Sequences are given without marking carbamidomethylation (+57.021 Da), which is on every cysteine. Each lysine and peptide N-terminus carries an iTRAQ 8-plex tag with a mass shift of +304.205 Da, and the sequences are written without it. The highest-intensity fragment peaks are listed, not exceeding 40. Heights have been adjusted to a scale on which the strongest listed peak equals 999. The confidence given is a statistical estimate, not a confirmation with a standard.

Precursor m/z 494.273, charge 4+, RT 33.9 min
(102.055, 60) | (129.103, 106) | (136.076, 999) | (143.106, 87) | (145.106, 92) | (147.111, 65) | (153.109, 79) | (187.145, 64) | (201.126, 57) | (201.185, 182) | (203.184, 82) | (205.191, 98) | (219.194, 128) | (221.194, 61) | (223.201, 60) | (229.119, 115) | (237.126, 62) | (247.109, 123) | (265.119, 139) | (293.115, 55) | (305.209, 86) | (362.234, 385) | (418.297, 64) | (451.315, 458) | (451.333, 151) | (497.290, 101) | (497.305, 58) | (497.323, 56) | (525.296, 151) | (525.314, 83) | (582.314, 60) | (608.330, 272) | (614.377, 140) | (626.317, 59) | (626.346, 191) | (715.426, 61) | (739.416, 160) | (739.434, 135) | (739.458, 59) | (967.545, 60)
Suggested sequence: GYTLVEYETYK, 99%
Modifications: only the fixed ones
Monoisotopic mass: 1973.0607 Da
Explained intensity: 62%
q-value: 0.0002
Source protein: RNA-binding protein 8A (RBM8A, A0ABI7YK54)
Observed mass: 1973.063 Da
Stretches of unproven order: V5-E6, Y7-E8
Annotation: 102.055 [immonium E], 136.076 [immonium Y], 229.119 [int(VE)], 247.109 [int(YT-H2O)], 265.119 [int(YT)], 305.209 [cleaved tag], 362.234 [b1], 451.315 [y1], 497.305 [a2], 525.296 [b2], 608.330 [b3-H2O], 614.377 [y2], 626.346 [b3], 715.426 [y3], 739.434 [b4], 967.545 [b6]

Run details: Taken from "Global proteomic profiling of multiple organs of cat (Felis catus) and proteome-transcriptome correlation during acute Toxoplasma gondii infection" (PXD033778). Species sampled: Felis catus. Experimental condition: time: 7 days post-infection. Peptides were produced with trypsin as the protease. Tandem mass spectra were obtained on TripleTOF 5600.